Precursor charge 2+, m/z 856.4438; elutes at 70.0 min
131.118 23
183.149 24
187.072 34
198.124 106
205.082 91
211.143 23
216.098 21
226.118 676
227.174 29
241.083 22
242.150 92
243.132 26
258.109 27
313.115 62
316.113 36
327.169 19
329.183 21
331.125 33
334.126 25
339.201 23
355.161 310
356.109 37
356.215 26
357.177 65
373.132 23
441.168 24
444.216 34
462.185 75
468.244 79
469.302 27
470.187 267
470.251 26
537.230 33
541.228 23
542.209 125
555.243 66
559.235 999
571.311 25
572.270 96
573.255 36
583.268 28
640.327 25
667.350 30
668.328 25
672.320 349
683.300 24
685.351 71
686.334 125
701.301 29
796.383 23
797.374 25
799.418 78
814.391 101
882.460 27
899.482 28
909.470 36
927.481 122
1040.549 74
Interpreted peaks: y5 at 559.235, int(PQ) at 226.118, y6 at 672.320, int(PQE) at 355.161, int(PQED) at 470.187, y5-NH3 at 542.209, b8 at 927.481, int(PQ-CO) at 198.124, b7 at 814.391, b5 at 572.270, b2 at 242.150, y2 at 205.082, int(LPQE) at 468.244, y4 at 462.185, b9 at 1040.549, b6 at 685.351, b5-NH3 at 555.243, b3 at 357.177, int(QDS-H2O) at 313.115, b8-H2O at 909.470, y3-H2O at 316.113, b4 at 444.216, y2-H2O at 187.072, int(QDS) at 331.125, b6-H2O at 667.350, int(II) at 227.174, a8 at 899.482, int(IEII) at 469.302, int(QE) at 258.109, int(IE) at 243.132, int(IEI) at 356.215, b7-NH3 at 797.374, y3 at 334.126, b6-NH3 at 668.328, int(LP-CO) at 183.149, y5-H2O at 541.228, int(LP) at 211.143, b7-H2O at 796.383, int(QED) at 373.132, int(LPQ) at 339.201, int(SQ) at 216.098, a3 at 329.183
Leading candidate: LQDSQIEIILPQEDA
Estimated probability: 99%
Mods: none
Calculated monoisotopic mass: 1710.8676 Da
Precursor error: +3.2 ppm
Share of listed intensity explained: 88%
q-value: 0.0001
Taxon: Escherichia coli
Observed mass: 1710.873 Da
Order not shown by the fragments: L1-Q2, D14-A15

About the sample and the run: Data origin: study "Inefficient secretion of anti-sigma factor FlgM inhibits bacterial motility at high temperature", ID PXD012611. Origin (species): Escherichia coli. Protein digestion was performed with trypsin. The instrument was Q Exactive.